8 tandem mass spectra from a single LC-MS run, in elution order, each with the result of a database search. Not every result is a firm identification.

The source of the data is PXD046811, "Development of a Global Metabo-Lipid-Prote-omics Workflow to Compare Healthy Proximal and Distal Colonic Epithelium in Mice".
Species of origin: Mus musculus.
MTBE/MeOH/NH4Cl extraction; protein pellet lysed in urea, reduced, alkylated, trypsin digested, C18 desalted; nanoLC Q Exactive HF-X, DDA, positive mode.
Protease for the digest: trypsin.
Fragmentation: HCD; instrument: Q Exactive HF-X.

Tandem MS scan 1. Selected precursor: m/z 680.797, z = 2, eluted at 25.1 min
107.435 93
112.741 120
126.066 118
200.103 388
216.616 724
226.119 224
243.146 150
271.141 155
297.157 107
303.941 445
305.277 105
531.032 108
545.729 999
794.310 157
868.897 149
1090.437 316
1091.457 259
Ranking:
* AAGAPGAAC[+57.0215]GAGC[+57.0215]NR (prob. 0.60)
Marked peaks:
b3	200.103
internal-GAP	226.119
a4	243.146
b4	271.141
internal-AGAP	297.157
y11(2+)	545.729
y7	794.310
y11	1090.437

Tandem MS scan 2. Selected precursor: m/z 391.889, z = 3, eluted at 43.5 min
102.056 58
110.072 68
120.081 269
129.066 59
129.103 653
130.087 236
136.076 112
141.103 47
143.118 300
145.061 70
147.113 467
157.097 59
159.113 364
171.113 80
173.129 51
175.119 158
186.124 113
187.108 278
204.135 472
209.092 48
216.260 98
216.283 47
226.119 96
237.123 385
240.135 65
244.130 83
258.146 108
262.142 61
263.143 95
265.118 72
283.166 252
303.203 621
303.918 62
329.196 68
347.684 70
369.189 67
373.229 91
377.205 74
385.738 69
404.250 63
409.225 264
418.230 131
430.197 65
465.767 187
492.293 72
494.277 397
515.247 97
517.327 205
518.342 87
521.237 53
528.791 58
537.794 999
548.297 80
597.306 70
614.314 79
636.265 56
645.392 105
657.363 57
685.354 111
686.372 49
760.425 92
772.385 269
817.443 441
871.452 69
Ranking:
* VSGLGDKVDVGK (prob. 0.99)
Explained intensity: 65%
Marked peaks:
y1-H2O	129.103
y1-NH3	130.087
internal-GL-CO	143.118
internal-SG	145.061
y1	147.113
internal-VG	157.097
a2	159.113
internal-GL	171.113
y2-H2O	186.124
b2	187.108
y2	204.135
b3-H2O	226.119
internal-SGL-H2O	240.135
b3	244.130
internal-SGL	258.146
y3	303.203
y8(2+)	409.225
y4	418.230
y9(2+)	465.767
y10(2+)	494.277
y11-H2O(2+)	528.791
y11(2+)	537.794
y6	645.392
b7	657.363
y7	760.425
y8	817.443
b9	871.452

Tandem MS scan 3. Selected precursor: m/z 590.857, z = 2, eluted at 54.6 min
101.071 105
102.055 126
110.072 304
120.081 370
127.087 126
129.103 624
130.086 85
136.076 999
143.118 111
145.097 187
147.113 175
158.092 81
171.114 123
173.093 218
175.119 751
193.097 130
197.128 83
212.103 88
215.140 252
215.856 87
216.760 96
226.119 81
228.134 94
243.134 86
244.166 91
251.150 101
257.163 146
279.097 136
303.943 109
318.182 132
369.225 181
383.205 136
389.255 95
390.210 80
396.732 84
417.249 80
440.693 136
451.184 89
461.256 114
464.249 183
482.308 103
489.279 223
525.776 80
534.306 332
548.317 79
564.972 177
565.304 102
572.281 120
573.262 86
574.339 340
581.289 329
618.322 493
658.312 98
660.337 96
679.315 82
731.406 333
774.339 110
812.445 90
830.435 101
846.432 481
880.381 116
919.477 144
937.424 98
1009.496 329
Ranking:
* INETLKLPPR (prob. 0.90)
Explained intensity: 14%
Marked peaks:
immonium E	102.055
y1-NH3	158.092
y1	175.119
b2	228.134
y3	369.225
y4	482.308
y9(2+)	534.306

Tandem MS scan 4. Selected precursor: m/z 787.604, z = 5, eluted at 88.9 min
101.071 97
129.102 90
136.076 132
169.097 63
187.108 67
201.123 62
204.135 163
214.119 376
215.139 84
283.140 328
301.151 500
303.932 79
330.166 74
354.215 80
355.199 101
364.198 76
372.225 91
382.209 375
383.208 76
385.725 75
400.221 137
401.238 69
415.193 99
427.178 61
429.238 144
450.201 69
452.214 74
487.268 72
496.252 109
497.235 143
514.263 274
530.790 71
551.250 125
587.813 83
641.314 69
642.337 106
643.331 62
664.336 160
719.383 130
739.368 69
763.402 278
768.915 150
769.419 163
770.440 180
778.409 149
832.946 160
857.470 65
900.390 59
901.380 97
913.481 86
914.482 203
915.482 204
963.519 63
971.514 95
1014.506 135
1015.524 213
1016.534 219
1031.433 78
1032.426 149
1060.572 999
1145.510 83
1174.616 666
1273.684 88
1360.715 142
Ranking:
* VSMKPEFLHLTPGVQLETGGDHLGQQYNSPQEVIGK (prob. 0.90)
Explained intensity: 29%
Marked peaks:
immonium Q	101.071
y1-H2O	129.102
immonium Y	136.076
b2-H2O	169.097
b2	187.108
y2	204.135
internal-KPE	355.199
internal-PGVQ	382.209
y7(2+)	385.725
y8(2+)	429.238
b11(2+)	642.337
b13(2+)	719.383
b14(2+)	768.915
b14(2+) M+1	769.419
y7	770.440
b15(2+)	832.946
y8	857.470
b8-H2O	914.482
b8-H2O M+1	915.482
y9	971.514
y19(2+)	1014.506
Probable second peptide in the scan: VNSVNPTVVLTDMGK, charge 2, m/z 787.42; its peaks: b2 214.119, b3 301.151, b4 400.221, y4 450.201, b5 514.263, y5 551.250, y6 664.336, y7 763.402, y9 963.519, y10 1060.572, y11 1174.616, y12 1273.684, y13 1360.715

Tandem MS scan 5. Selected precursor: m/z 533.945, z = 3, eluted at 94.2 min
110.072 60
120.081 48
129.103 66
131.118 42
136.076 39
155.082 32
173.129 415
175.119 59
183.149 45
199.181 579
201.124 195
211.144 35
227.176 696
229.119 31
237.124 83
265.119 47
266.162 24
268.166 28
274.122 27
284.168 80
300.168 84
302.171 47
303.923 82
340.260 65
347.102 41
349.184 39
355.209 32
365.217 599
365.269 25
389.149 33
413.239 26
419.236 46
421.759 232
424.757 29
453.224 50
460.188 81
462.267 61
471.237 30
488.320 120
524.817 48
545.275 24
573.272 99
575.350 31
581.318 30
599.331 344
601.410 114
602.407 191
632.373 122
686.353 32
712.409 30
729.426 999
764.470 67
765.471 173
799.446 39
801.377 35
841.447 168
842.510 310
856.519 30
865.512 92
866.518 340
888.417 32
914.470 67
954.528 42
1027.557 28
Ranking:
* LC[+57.0215]DALIDSIPFAHK (prob. 0.90)
Explained intensity: 16%
Marked peaks:
immonium H	110.072
immonium F	120.081
y1-H2O	129.103
y2-H2O	266.162
b2	274.122
y2	284.168
y5(2+)	300.168
y3	355.209
b3	389.149
b4	460.188
a5	545.275
b5	573.272
y5	599.331
b6	686.353
y6	712.409
y7	799.446
b7	801.377
b8	888.417
y8	914.470
y9	1027.557
Probable second peptide in the scan: LILPGLISSR, charge 2, m/z 534.84; its peaks: y1 175.119, b2 227.176, b3 340.260, y3 349.184, y4 462.267, y5 575.350, y6 632.373, y7 729.426, y8 842.510

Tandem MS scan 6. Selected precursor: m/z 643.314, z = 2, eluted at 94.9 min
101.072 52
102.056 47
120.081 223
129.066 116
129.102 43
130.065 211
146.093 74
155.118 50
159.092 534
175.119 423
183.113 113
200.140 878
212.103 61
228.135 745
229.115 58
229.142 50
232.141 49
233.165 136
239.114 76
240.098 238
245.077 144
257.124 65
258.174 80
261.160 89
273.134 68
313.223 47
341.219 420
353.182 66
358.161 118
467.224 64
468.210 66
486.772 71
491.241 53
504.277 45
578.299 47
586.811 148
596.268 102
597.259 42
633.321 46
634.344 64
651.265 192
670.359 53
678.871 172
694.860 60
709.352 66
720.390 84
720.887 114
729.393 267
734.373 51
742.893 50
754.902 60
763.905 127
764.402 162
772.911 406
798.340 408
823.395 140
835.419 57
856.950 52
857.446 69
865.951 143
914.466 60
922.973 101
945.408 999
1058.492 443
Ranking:
* NLIFFC[+57.0215]QMGR (prob. 0.99)
Explained intensity: 50%
Marked peaks:
immonium Q	101.072
immonium F	120.081
y1	175.119
a2	200.140
b2	228.135
y2	232.141
internal-IF-CO	233.165
internal-IF	261.160
a3	313.223
b3	341.219
y4	491.241
y5	651.265
y6	798.340
y7	945.408
y8	1058.492

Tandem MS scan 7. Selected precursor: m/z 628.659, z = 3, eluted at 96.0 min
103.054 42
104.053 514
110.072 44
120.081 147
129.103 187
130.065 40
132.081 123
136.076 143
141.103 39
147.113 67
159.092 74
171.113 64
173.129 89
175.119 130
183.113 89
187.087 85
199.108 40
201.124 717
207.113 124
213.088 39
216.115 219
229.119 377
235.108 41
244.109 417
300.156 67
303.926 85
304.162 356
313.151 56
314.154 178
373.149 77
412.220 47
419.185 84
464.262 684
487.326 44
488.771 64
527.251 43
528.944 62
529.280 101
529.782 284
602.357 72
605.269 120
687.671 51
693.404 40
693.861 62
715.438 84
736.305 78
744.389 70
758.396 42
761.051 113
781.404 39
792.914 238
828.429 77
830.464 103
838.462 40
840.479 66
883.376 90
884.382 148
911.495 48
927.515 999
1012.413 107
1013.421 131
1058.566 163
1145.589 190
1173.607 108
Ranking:
* DLAPTNVDFAFNLYKR (prob. 0.99)
Explained intensity: 29%
Marked peaks:
immonium F	120.081
immonium Y	136.076
y1	175.119
a2	201.124
b2	229.119
b3	300.156
internal-PTN	313.151
y6-NH3(2+)	412.220
y13(3+)	528.944
y13(3+) M+1	529.280
y5	693.404
y11(2+)	693.861
y12(2+)	744.389
y13(2+)	792.914
y14(2+)	828.429
y6	840.479
y8	1058.566
y9	1173.607

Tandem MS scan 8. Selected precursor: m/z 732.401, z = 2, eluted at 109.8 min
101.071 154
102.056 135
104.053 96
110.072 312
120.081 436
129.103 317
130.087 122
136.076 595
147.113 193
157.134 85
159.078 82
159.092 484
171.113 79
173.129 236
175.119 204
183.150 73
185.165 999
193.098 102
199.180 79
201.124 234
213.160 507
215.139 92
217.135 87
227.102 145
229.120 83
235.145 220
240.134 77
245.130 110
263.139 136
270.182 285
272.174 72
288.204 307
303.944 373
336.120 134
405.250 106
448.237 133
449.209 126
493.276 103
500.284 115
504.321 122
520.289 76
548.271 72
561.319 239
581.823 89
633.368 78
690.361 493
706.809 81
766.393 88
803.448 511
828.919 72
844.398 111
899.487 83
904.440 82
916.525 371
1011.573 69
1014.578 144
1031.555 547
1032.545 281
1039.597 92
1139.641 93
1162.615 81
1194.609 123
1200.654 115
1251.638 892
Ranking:
* VLGYDLLELC[+57.0215]LR (prob. 0.99)
Explained intensity: 52%
Marked peaks:
immonium E	102.056
immonium Y	136.076
internal-LG	171.113
y1	175.119
a2	185.165
internal-DL-CO	201.124
b2	213.160
internal-DL	229.120
b3	270.182
y2	288.204
internal-GYD	336.120
y3	448.237
b5	548.271
y4	561.319
y5	690.361
y6	803.448
y7	916.525
y8	1031.555
y9	1194.609
y10	1251.638